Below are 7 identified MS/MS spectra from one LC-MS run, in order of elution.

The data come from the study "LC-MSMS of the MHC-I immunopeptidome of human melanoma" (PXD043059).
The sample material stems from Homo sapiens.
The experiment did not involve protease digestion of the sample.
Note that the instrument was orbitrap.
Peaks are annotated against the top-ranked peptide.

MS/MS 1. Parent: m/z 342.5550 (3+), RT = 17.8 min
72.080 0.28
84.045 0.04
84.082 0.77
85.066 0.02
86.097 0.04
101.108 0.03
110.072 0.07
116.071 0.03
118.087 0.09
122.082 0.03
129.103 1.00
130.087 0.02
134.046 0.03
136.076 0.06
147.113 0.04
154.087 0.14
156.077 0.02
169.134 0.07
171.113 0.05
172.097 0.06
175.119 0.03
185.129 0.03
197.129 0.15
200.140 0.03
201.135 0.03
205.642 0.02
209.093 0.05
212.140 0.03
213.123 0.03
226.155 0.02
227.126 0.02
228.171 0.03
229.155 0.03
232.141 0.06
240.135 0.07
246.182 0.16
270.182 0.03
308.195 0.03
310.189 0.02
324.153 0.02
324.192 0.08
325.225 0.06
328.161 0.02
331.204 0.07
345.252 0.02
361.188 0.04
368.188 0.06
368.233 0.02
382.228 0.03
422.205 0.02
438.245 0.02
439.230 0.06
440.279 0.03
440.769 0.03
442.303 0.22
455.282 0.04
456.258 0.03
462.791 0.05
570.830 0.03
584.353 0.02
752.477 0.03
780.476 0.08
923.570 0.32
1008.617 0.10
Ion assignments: 118.087 -> y1; 246.182 -> y2; 345.252 -> y3; 442.303 -> y4; 456.258 -> b4; 584.353 -> b5; 780.476 -> b7; 228.171 -> y2-H2O; 229.155 -> y2-NH3; 440.769 -> y8-NH3++; 240.135 -> b2-NH3; 438.245 -> b4-H2O; 439.230 -> b4-NH3; 382.228 -> b7-NH3++; 101.108 -> a1; 752.477 -> a7; 325.225 -> internal KPV; 328.161 -> internal QQA; 72.080 -> Imm-V; 84.045 -> Imm-Q-NH3; 84.082 -> Imm-K-NH3
Assignment: KQQAKPVKV [0.99]
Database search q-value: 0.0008 | Protein: Hepatoma-derived growth factor-related protein 2 (HDGFL2, Q7Z4V5)

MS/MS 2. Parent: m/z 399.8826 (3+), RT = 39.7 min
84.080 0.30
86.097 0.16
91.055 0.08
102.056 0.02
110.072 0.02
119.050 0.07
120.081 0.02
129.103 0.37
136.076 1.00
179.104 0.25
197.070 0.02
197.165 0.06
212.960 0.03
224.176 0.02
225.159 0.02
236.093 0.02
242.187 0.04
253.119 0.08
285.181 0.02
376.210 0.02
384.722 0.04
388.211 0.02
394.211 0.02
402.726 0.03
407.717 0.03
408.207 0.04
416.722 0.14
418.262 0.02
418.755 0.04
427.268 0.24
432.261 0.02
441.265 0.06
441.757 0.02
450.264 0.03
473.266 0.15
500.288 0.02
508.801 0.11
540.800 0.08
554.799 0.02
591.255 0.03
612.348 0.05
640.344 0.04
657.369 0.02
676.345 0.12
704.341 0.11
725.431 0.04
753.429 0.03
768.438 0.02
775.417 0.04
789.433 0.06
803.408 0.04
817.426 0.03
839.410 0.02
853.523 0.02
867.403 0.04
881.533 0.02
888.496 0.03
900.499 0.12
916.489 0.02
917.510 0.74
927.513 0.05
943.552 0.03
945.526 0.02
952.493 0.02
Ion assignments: 253.119 -> y2; 242.187 -> b2; 775.417 -> b6; 388.211 -> b6++; 416.722 -> b7++; 945.526 -> b8; 473.266 -> b8++; 554.799 -> b9++; 224.176 -> b2-H2O; 225.159 -> b2-NH3; 768.438 -> b7-CH4SO; 407.717 -> b7-H2O++; 408.207 -> b7-NH3++; 927.513 -> b8-H2O; 394.211 -> p-NH3+++; 84.080 -> Imm-K-NH3; 86.097 -> Imm-L/I; 102.056 -> Imm-E; 136.076 -> Imm-Y
Assignment: KLTEM[Oxidation]RGIYA [0.99]
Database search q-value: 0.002 | Protein: Breast carcinoma-amplified sequence 4 (BCAS4, Q8TDM0)

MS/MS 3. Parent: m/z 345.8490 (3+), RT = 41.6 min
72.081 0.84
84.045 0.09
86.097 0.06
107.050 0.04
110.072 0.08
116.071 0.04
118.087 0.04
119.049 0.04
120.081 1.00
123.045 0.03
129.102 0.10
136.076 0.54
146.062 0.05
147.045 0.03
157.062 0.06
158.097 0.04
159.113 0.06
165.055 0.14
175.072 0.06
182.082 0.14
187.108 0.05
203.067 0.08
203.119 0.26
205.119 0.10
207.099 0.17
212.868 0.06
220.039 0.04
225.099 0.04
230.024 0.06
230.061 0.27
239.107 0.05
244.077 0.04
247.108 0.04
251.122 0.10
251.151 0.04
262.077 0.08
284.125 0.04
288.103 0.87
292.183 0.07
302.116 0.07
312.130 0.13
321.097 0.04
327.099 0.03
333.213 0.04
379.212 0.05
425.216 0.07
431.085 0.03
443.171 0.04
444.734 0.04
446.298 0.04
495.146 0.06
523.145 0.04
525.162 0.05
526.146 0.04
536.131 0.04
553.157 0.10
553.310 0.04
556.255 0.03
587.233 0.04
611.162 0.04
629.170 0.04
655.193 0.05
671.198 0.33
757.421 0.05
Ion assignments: 118.087 -> y1; 205.119 -> y2; 333.213 -> y3; 446.298 -> y4; 292.183 -> y5++; 757.421 -> y7; 379.212 -> y7++; 444.734 -> y8++; 187.108 -> y2-H2O; 251.122 -> a2; 312.130 -> internal SSH; 425.216 -> internal SSHI; 443.171 -> internal MSSH; 72.081 -> Imm-V; 86.097 -> Imm-L/I; 110.072 -> Imm-H; 120.081 -> Imm-F
Assignment: FMSSHIKSV [0.99]
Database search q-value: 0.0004 | Protein: Transcriptional regulator Kaiso (ZBTB33, Q86T24)

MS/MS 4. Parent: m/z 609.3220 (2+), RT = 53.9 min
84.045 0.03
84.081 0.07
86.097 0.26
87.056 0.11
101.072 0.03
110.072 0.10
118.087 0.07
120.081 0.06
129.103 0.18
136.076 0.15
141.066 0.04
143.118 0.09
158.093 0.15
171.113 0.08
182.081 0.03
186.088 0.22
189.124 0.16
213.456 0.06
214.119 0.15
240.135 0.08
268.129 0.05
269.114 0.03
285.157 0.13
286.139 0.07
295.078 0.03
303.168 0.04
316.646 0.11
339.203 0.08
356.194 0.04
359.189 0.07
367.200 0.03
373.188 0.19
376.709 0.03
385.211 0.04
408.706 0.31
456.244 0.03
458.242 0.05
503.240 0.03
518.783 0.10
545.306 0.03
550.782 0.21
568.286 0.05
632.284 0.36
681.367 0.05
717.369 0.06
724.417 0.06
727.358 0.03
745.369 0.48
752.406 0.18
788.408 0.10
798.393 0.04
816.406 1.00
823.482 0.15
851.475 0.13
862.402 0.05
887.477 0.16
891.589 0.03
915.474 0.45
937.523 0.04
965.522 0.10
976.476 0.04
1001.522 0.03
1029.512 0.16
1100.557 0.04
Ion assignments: 118.087 -> y1; 189.124 -> y2; 303.168 -> y3; 503.240 -> b4; 632.284 -> b5; 316.646 -> b5++; 745.369 -> b6; 373.188 -> b6++; 816.406 -> b7; 408.706 -> b7++; 915.474 -> b8; 458.242 -> b8++; 1029.512 -> b9; 1100.557 -> b10; 550.782 -> b10++; 171.113 -> y2-H2O; 285.157 -> y3-H2O; 286.139 -> y3-NH3; 385.211 -> y4-NH3; 456.244 -> y5-NH3; 568.286 -> b5-CH4SO; 681.367 -> b6-CH4SO; 727.358 -> b6-H2O; 752.406 -> b7-CH4SO; 798.393 -> b7-H2O; 851.475 -> b8-CH4SO; 965.522 -> b9-CH4SO; 717.369 -> a6; 788.408 -> a7; 887.477 -> a8; 1001.522 -> a9; 158.093 -> internal NA-CO; 186.088 -> internal NA; 214.119 -> internal VN; 356.194 -> internal AVNA; 84.045 -> Imm-E-H2O; 86.097 -> Imm-L/I; 87.056 -> Imm-N; 101.072 -> Imm-Q
Assignment: RQM[Oxidation]AEIAVNAV [0.99]
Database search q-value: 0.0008 | Protein: T-complex protein 1 subunit epsilon (CCT5, P48643)

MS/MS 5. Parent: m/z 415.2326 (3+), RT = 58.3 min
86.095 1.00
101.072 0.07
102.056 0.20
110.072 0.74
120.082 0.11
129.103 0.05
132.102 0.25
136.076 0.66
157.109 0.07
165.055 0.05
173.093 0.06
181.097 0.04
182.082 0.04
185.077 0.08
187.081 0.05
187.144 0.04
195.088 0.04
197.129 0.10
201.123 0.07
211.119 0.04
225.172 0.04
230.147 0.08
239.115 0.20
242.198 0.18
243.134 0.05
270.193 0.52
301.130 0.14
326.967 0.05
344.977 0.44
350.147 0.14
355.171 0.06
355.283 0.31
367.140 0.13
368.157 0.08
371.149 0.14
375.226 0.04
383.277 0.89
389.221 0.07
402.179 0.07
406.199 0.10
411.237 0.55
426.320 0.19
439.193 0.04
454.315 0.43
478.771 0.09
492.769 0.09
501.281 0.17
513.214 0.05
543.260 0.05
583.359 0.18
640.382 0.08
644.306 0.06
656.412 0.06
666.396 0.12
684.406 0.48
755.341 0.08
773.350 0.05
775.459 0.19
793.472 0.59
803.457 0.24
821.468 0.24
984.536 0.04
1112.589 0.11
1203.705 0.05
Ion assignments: 132.102 -> y1; 270.193 -> b2; 383.277 -> b3; 454.315 -> b4; 583.359 -> b5; 684.406 -> b6; 821.468 -> b7; 411.237 -> b7++; 984.536 -> b8; 492.769 -> b8++; 1112.589 -> b9; 243.134 -> y2-NH3; 406.199 -> y3-NH3; 543.260 -> y4-NH3; 644.306 -> y5-NH3; 773.350 -> y6-NH3; 666.396 -> b6-H2O; 803.457 -> b7-H2O; 242.198 -> a2; 355.283 -> a3; 426.320 -> a4; 656.412 -> a6; 793.472 -> a7; 211.119 -> internal TH-CO; 239.115 -> internal TH; 301.130 -> internal HY; 350.147 -> internal ETH-H2O; 368.157 -> internal ETH; 402.179 -> internal THY; 439.193 -> internal AETH; 86.095 -> Imm-L/I; 101.072 -> Imm-Q; 102.056 -> Imm-E; 110.072 -> Imm-H; 136.076 -> Imm-Y
Assignment: RLLAETHYQL [0.99]
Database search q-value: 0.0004 | Protein: Nuclear autoantigenic sperm protein (NASP, P49321)

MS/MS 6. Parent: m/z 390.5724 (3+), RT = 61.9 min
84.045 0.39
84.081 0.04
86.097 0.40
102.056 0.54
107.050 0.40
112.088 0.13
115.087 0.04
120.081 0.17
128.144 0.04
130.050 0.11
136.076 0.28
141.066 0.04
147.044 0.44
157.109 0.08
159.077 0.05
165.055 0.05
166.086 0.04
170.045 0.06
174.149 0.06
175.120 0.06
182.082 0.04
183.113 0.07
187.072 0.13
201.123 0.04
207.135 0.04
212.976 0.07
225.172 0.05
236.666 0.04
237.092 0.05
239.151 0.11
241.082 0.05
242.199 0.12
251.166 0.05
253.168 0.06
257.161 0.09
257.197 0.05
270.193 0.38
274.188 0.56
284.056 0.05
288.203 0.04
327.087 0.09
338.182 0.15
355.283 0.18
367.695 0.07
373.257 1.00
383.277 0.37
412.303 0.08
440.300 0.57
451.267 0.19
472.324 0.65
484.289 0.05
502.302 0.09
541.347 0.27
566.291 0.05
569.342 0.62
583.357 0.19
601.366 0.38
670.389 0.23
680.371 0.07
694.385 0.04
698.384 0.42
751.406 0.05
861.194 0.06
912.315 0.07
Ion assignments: 274.188 -> y2; 373.257 -> y3; 472.324 -> y4; 236.666 -> y4++; 601.366 -> y5; 270.193 -> b2; 383.277 -> b3; 440.300 -> b4; 569.342 -> b5; 698.384 -> b6; 257.161 -> y2-NH3; 583.357 -> y5-H2O; 253.168 -> b2-NH3; 680.371 -> b6-H2O; 242.199 -> a2; 355.283 -> a3; 412.303 -> a4; 541.347 -> a5; 670.389 -> a6; 159.077 -> internal GE-CO; 187.072 -> internal GE; 484.289 -> internal EVVR; 84.045 -> Imm-E-H2O; 86.097 -> Imm-L/I; 102.056 -> Imm-E; 112.088 -> Imm-R-NH3
Assignment: RLLGEEVVRV [0.99]
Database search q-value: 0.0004 | Protein: Telomere length regulation protein TEL2 homolog (TELO2, Q9Y4R8)

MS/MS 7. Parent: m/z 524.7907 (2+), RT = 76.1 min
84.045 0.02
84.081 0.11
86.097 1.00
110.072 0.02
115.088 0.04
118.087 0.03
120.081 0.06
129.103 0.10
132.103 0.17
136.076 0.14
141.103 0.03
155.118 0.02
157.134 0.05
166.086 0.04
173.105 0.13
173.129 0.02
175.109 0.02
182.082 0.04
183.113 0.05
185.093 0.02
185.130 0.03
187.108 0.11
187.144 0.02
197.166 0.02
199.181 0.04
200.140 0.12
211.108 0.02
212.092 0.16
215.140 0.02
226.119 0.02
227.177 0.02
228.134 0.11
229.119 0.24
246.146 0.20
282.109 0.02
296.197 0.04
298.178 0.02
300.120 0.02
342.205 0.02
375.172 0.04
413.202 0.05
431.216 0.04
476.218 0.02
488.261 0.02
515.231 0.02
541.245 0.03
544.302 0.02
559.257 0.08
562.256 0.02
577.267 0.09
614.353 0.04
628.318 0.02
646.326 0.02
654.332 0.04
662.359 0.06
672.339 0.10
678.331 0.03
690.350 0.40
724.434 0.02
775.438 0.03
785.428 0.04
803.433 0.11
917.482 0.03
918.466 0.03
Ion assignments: 132.103 -> y1; 246.146 -> y2; 375.172 -> b3; 476.218 -> b4; 577.267 -> b5; 690.350 -> b6; 803.433 -> b7; 917.482 -> b8; 228.134 -> y2-H2O; 229.119 -> y2-NH3; 342.205 -> y3-NH3; 559.257 -> b5-H2O; 672.339 -> b6-H2O; 785.428 -> b7-H2O; 662.359 -> a6; 775.438 -> a7; 187.144 -> internal TL-CO; 199.181 -> internal LI-CO; 215.140 -> internal TL; 227.177 -> internal LI; 431.216 -> internal DTTL; 84.081 -> Imm-K-NH3; 86.097 -> Imm-L/I
Assignment: KMDTTLINI [0.99]
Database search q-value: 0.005 | Protein: Bridge-like lipid transfer protein family member 1 (BLTP1, Q2LD37)